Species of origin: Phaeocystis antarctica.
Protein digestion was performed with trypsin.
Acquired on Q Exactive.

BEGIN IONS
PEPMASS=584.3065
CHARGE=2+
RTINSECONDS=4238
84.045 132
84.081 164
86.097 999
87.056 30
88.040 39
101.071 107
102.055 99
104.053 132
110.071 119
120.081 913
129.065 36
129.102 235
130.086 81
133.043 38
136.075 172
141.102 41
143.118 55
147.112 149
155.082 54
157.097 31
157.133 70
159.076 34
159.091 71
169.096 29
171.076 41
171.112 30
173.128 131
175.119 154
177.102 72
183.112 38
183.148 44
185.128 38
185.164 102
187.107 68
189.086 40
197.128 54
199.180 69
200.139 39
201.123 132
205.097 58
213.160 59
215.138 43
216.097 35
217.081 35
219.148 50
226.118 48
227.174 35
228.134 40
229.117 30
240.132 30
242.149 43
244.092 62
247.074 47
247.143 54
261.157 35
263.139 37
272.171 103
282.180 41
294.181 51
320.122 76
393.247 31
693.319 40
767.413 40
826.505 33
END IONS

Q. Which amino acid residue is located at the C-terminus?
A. Lysine [K].

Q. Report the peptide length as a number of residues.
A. Number of residues: 10.

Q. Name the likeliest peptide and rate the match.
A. {"FGDVENIVFK": "confident, 99%"}

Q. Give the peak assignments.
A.
| m/z | ion |
|---|---|
| 84.05 | E-H2O immonium |
| 84.08 | K-NH3 immonium |
| 86.10 | L/I immonium |
| 87.06 | N immonium |
| 88.04 | D immonium |
| 102.06 | E immonium |
| 120.08 | F immonium |
| 129.10 | y1-H2O |
| 130.09 | y1-NH3 |
| 147.11 | y1 |
| 177.10 | a2 |
| 185.16 | internal-IV-CO |
| 200.14 | internal-NI-CO |
| 201.12 | internal-VE-CO |
| 205.10 | b2 |
| 213.16 | internal-IV |
| 216.10 | internal-EN-CO |
| 219.15 | internal-VF-CO |
| 228.13 | internal-NI |
| 229.12 | internal-VE |
| 244.09 | internal-EN |
| 247.14 | internal-VF |
| 294.18 | y2 |
| 320.12 | b3 |
| 393.25 | y3 |